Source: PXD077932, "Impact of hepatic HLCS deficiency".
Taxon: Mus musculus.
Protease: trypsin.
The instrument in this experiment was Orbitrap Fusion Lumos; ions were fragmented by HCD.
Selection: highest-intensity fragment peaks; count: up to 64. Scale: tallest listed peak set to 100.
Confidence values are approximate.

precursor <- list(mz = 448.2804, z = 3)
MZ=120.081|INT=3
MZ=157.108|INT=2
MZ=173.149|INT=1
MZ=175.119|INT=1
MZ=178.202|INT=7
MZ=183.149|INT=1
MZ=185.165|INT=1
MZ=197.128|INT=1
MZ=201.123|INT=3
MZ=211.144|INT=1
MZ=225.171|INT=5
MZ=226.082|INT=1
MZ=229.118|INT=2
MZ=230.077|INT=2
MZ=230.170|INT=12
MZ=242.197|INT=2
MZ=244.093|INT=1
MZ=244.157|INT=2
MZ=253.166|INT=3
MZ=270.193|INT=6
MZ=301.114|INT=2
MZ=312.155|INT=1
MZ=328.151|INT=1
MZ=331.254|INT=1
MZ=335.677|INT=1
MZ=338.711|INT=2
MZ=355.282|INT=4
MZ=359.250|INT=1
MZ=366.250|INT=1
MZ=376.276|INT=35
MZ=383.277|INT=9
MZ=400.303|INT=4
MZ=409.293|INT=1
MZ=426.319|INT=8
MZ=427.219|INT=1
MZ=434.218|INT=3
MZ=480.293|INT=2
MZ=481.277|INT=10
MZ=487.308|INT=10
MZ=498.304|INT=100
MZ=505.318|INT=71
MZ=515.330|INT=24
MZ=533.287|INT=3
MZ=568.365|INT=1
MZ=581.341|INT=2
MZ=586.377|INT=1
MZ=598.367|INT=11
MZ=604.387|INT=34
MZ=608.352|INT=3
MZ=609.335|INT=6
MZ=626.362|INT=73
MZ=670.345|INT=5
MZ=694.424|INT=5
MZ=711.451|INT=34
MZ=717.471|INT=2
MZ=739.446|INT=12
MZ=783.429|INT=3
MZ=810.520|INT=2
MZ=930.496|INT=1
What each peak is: 376.276 [y1] | 505.318 [y2] | 253.166 [y2 2+] | 604.387 [y3] | 717.471 [y4] | 270.193 [b2] | 383.277 [b3] | 498.304 [b4] | 626.362 [b5] | 739.446 [b6] | 359.250 [y1-NH3] | 487.308 [y2-H2O] | 244.157 [y2-H2O 2+] | 586.377 [y3-H2O] | 366.250 [b3-NH3] | 480.293 [b4-H2O] | 481.277 [b4-NH3] | 608.352 [b5-H2O] | 609.335 [b5-NH3] | 242.197 [a2] | 355.282 [a3] | 598.367 [a5] | 711.451 [a6] | 201.123 [int LD-CO] | 229.118 [int LD] | 244.093 [int DQ] | 230.170 [intact tag]
Interpretation: RLLDQIVEK[TMT6plex]
Chance of being right: 99%
Modified residues: a TMT 6/10/11-plex tag on K9
Calculated mass: 1341.8183 Da
Precursor error: +0.8 ppm
Explained intensity: 82%
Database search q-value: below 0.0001
Source protein: Far upstream element-binding protein 1 (Fubp1, Q91WJ8)
Protein positions: 158-166
Taxon: Mus musculus